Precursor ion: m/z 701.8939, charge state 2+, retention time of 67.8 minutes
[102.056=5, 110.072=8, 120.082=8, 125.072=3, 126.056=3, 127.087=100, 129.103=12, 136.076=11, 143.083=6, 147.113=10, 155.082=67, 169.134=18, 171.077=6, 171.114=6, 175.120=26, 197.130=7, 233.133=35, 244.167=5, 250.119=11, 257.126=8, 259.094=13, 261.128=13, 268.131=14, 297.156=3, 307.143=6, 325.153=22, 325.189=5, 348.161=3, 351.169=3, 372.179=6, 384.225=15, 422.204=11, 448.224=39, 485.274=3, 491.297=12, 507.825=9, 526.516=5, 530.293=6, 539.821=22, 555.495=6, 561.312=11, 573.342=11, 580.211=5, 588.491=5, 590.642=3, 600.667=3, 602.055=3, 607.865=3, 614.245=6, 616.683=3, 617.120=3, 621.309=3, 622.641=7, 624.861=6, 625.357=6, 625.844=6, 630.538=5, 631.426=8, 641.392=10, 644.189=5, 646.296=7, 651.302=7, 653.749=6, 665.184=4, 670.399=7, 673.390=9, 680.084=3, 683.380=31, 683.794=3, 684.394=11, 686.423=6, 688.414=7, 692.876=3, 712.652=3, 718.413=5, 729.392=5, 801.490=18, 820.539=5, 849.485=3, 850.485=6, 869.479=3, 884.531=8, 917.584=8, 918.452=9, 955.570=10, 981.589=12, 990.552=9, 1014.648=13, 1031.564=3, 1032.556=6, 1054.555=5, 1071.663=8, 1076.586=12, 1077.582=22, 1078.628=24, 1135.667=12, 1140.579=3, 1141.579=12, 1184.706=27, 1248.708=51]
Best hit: GPP(ox)GPPPLILPGM(ox)K - more likely than not; else GPP(ox)GPPPLILP(ox)GMK - less likely
The site of the modification is ambiguous.
Source protein: Collagen alpha-2(IV) chain (Col4a2, P08122); Location: 969-982; Protein's organism: Mus musculus; Measured neutral mass: 1401.773 Da
Fragment annotation (best match):
127.087 → a_2
155.082 → b_2
1248.708 → y_12
448.224 → y_4
1184.706 → y_12-CH4SO
1078.628 → y_10
539.821 → y_10²⁺
325.153 → b_4
384.225 → y_4-CH4SO
268.131 → b_3
981.589 → y_9
1135.667 → y_11
129.103 → y_1-H2O
491.297 → y_9²⁺
422.204 → b_5
561.312 → y_5
250.119 → b_3-H2O
147.113 → y_1
955.570 → b_10
673.390 → y_13²⁺
507.825 → y_10-CH4SO²⁺
1071.663 → y_11-CH4SO
917.584 → y_9-CH4SO
884.531 → y_8
143.083 → int. P(ox)G-CO
171.077 → int. P(ox)G
307.143 → b_4-H2O
625.357 → y_12²⁺ isotope
624.861 → y_12²⁺
729.392 → b_8
297.156 → a_4
351.169 → y_3
692.876 → precursor-H2O²⁺

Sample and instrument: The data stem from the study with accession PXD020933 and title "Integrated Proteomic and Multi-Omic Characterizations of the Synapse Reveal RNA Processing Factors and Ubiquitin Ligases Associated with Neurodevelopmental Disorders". The study covers Homo sapiens and Mus musculus. The study maps the composition of the excitatory synapse by proteomics of postsynaptic density (PSD) preparations from human iPSC-derived induced neurons and third-trimester fetal human cortex. It also maps the interactors of the neurodevelopmental disorder proteins CUL3 and DDX3X by immunoprecipitation from adult mouse cortex, with IgG as control. Sample details: material: cortex; genotype: wild type; treatment: immunoprecipitation with anti-CUL3; time: adult; extract: immunoprecipitate. Digestion of the proteins employed trypsin. Instrument used: Q Exactive. Fragmentation used: HCD.